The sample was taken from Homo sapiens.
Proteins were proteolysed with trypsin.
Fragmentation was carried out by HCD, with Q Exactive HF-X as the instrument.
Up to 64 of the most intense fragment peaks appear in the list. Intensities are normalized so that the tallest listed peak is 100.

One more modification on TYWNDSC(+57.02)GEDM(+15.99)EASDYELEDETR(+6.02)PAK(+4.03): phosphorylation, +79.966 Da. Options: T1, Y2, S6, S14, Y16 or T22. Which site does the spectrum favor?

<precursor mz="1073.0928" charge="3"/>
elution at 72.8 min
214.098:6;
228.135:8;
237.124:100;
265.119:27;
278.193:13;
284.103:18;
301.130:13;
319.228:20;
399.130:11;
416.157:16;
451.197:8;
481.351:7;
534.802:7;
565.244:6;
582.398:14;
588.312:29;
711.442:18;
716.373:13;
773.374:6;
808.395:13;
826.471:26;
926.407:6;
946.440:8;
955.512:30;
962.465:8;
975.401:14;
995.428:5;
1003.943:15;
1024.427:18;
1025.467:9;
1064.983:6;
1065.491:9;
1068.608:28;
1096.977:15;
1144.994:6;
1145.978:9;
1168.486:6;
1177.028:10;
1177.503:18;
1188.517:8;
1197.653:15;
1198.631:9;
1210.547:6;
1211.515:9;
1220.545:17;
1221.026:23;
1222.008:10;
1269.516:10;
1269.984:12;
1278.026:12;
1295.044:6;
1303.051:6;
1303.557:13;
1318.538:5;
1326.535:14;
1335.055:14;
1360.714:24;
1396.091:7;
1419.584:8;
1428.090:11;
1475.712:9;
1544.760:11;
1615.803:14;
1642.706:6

S14 bears the modification, and the peptide is TYWNDSC(+57.02)GEDM(+15.99)EAS(+79.97)DYELEDETR(+6.02)PAK(+4.03). y11 at 1360.714 and y12 at 1475.712 will fit S14 but will not fit Y16. y16²⁺ at 995.428, y19²⁺ at 1145.978 and y13 at 1642.706 can be matched with the modification on S14, but not with it on S6. Ion(s) y7 at 826.471, y8 at 955.512 and y9 at 1068.608: match for S14, no match for T22.

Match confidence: 0.99
Interpreted peaks: 237.124 = a2, 955.512 = y8, 1068.608 = y9, 265.119 = b2, 826.471 = y7, 1360.714 = y11, 319.228 = y3, 711.442 = y6, 416.157 = internal WND, 1096.977 = y19-H3PO4²⁺, 1197.653 = y10, 1003.943 = y17-H3PO4²⁺, 1615.803 = y14-H3PO4, 1335.055 = y23-H3PO4²⁺, 582.398 = y5, 808.395 = y14-H3PO4²⁺, 301.130 = internal WN, 1278.026 = y22-H3PO4²⁺, 1544.760 = y13-H3PO4, 1428.090 = y24-H3PO4²⁺, 1269.516 = y21²⁺, 1475.712 = y12, 1145.978 = y19²⁺, 946.440 = y16-H3PO4²⁺, 451.197 = b3, 481.351 = y4, 534.802 = y9²⁺, 565.244 = b4, 1642.706 = y13, 995.428 = y16²⁺